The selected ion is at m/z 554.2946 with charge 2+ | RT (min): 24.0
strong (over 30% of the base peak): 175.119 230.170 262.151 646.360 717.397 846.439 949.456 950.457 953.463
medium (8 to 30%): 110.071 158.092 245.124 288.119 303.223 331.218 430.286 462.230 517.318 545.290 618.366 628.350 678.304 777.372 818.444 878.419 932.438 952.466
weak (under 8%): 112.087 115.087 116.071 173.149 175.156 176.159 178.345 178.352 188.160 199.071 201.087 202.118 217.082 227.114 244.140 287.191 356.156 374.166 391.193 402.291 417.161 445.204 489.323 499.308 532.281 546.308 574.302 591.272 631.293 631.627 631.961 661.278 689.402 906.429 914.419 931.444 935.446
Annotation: [(175.119, "y1"), (262.151, "y2"), (391.193, "y3"), (462.230, "y4"), (591.272, "y5"), (678.304, "y6"), (777.372, "y7"), (331.218, "b1"), (430.286, "b2"), (517.318, "b3"), (646.360, "b4"), (717.397, "b5"), (846.439, "b6"), (158.092, "y1-NH3"), (244.140, "y2-H2O"), (245.124, "y2-NH3"), (374.166, "y3-NH3"), (445.204, "y4-NH3"), (661.278, "y6-NH3"), (499.308, "b3-H2O"), (628.350, "b4-H2O"), (303.223, "a1"), (402.291, "a2"), (489.323, "a3"), (618.366, "a4"), (689.402, "a5"), (818.444, "a6"), (545.290, "precursor-H2O 2+"), (199.071, "internal SE-H2O"), (201.087, "internal EA"), (217.082, "internal SE"), (288.119, "internal SEA"), (417.161, "internal SEAE"), (112.087, "imm(R-NH3)"), (230.170, "cleaved tag")]
Peptide: [TMT6plex]-TVSEAESR
Probability correct: 0.99
Alternatives: none in contention
Error: -2.2 ppm
Explained intensity: 69%
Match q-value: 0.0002

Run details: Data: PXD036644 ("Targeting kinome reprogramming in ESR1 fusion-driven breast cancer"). The study's record names Homo sapiens and Mus musculus. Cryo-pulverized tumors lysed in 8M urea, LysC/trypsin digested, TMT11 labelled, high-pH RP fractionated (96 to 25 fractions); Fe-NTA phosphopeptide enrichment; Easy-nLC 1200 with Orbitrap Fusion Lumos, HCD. The sample: material: patient-derived xenograft tumor; clinical group: ER-positive breast cancer; fraction: 05. Protein digestion was performed with trypsin. MS2 fragmentation method: HCD.